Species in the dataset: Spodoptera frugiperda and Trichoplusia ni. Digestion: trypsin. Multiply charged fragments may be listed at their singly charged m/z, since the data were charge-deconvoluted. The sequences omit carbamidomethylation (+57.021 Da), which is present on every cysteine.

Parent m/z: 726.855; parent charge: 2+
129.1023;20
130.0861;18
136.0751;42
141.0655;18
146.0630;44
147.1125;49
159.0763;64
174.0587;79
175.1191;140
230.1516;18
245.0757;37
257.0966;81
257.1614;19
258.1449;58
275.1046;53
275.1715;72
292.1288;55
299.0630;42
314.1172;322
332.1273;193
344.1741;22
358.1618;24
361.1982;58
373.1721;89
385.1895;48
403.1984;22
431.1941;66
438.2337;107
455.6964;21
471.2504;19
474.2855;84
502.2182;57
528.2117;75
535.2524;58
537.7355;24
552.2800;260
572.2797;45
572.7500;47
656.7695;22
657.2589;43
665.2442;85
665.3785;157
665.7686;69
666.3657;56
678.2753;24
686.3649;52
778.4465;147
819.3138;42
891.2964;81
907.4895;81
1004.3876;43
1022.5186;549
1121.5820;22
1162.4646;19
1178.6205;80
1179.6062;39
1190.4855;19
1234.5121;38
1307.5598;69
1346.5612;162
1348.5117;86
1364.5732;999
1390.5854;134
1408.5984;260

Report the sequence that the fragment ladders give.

Precursor m/z 726.855, charge 2+, neutral mass 1451.695 Da.

y series, reading in from the C-terminus, initial value water plus a proton (19.018):
y1 147.1125: +128.0947 = K
y2 275.1715: +128.0590 = Q
y3 438.2337: +163.0622 = Y
y4 552.2800: +114.0463 = N
y6 778.4465: +226.1665 = possibly L/I + L/I
y7 907.4895: +129.0430 = E
y8 1022.5186: +115.0291 = D
y9 1121.5820: +99.0634 = V
y10 1178.6205: +57.0385 = G
Subtract the last y ion from the whole peptide (MH+): 274.08 = possibly C(+57.02) + N (order not shown)

The b series goes from the N-terminus, and its starting value is a proton (1.007):
b1 174.0587: +173.0514 = M with the terminal +42.01
b2 275.1046: +101.0459 = T
b3 332.1273: +57.0227 = G
b4 431.1941: +99.0668 = V

Combined: (ac)-MTGVDE[gap 226.1665]NYQK. These steps give only the mass of each gap.

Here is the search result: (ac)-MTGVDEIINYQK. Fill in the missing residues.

- II: calculated 226.168, observed 226.1665
The whole peptide comes to 1451.697 Da, against 1451.695 measured.

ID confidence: high, 99%
Annotation: y1-18 (129.10), y1-17 (130.09), imm Y (136.08), internal TG-18 (141.07), a1 (146.06), y1 (147.11), internal TG (159.08), b1 (174.06), internal DE (245.08), b2-18 (257.10), y2-18 (257.16), y2-17 (258.14), b2 (275.10), y2 (275.17), internal YQ (292.13), b3-18 (314.12), b3 (332.13), internal DEI (358.16), internal TGVD (373.17), a4 (403.20), b4 (431.19), y3 (438.23), b5-18 (528.21), y4-17 (535.25), y4 (552.28), b6-18 (657.26), y6 (778.45), y7 (907.49), y8 (1022.52), y9 (1121.58), y10 (1178.62)